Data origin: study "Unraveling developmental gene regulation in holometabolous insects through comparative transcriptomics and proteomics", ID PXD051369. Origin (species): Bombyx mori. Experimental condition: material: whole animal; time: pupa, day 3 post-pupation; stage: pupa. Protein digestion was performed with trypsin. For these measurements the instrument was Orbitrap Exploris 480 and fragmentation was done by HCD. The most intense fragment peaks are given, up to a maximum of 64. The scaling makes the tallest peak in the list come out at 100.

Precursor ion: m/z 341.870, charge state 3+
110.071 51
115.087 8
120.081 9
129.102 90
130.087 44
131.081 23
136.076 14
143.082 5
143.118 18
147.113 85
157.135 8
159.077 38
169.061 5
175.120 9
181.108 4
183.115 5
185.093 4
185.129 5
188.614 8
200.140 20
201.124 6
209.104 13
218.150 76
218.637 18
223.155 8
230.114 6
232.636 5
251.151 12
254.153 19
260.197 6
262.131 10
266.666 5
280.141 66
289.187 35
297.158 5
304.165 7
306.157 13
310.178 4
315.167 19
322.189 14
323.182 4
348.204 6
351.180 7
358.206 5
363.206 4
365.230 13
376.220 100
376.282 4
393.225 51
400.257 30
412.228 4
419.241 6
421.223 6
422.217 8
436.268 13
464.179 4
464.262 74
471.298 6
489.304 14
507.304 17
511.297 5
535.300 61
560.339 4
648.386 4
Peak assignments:
147.113	y1
218.150	y2
289.187	y3
376.220	y4
188.614	y4 2+
489.304	y5
560.339	y6
143.082	b2
280.141	b3
393.225	b4
464.262	b5
232.636	b5 2+
535.300	b6
648.386	b7
129.102	y1-H2O
130.087	y1-NH3
200.140	y2-H2O
201.124	y2-NH3
358.206	y4-H2O
471.298	y5-H2O
262.131	b3-H2O
115.087	a2
365.230	a4
436.268	a5
507.304	a6
131.081	internal-SA-CO
157.135	internal-LA-CO
159.077	internal-SA
181.108	internal-AH-CO
185.129	internal-LA
209.104	internal-AH
223.155	internal-HL-CO
230.114	internal-SAA
251.151	internal-HL
322.189	internal-AHL
110.071	imm. H
Proposed sequence: AAHLAALSAAK, probability 99%
Chemical formula: C45H78N14O13
Theoretical neutral mass: 1022.5873 Da
Protein match: Pupal cuticle protein (PCP, P42852)
Residues: 142-152
Species: Bombyx mori
Neutral mass: 1022.588 Da
Stretches of unproven order: none